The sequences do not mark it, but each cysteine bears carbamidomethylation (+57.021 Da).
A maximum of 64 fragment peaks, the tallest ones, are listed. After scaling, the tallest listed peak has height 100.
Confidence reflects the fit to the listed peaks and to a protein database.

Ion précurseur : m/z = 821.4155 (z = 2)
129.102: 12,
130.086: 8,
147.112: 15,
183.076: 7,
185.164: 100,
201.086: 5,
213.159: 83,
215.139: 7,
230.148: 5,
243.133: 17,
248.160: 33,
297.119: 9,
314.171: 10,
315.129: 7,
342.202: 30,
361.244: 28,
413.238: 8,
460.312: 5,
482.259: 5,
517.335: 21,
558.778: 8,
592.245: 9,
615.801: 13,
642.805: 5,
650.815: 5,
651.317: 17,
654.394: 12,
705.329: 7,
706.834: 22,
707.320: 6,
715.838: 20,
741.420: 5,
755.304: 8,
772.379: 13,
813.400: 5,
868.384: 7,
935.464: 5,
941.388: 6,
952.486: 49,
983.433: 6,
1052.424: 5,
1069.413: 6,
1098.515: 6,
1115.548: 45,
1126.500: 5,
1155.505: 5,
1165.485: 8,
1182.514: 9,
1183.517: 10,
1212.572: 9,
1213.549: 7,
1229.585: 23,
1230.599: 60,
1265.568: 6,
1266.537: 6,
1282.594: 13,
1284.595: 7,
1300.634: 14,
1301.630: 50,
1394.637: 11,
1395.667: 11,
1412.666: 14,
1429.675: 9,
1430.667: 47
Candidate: VLEANYD(-18.01)GGSHGVLTK
Assignment confidence: very likely, 85%
Mods: dehydration on D7; Elemental formula: C72H112N20O24; Matched intensity: 62%; From protein: Catalase-peroxidase (katG, A0A8S8ZXI8); Protein positions: 597-612; Organism: Sordaria macrospora
Interpreted peaks:
a2+: 185.164
b2+: 213.159
y10+: 952.486
y11+: 1115.548
y2+: 248.160
b3+: 342.202
y3+: 361.244
y12+: 1229.585
y14-NH3++: 706.834
y5+: 517.335
internal LE: 243.133
y1+: 147.112
y13+: 1300.634
y6+: 654.394
y1-H2O+: 129.102
internal LEA: 314.171
b12+ M+1: 1183.517
y12-NH3+: 1212.572
b12+: 1182.514
internal EAN-H2O: 297.119
y14+: 1429.675
b4+: 413.238
y1-NH3+: 130.086
b12-NH3+: 1165.485
internal LT: 215.139
internal EAN: 315.129
internal EA-H2O: 183.076
y11-NH3+: 1098.515
y4+: 460.312
internal EA: 201.086
y2-H2O+: 230.148
y10-NH3+: 935.464
y7+: 741.420
y13++: 650.815

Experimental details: Origin (species): Sordaria macrospora. Sample conditions: strain: R19027 (wild type); genotype: wild type; genome: PRJNA391581; material: mycelium; time: 7 days; medium: BMM liquid medium; method: trypsin digestion, pH 8. Cleavage enzyme: trypsin.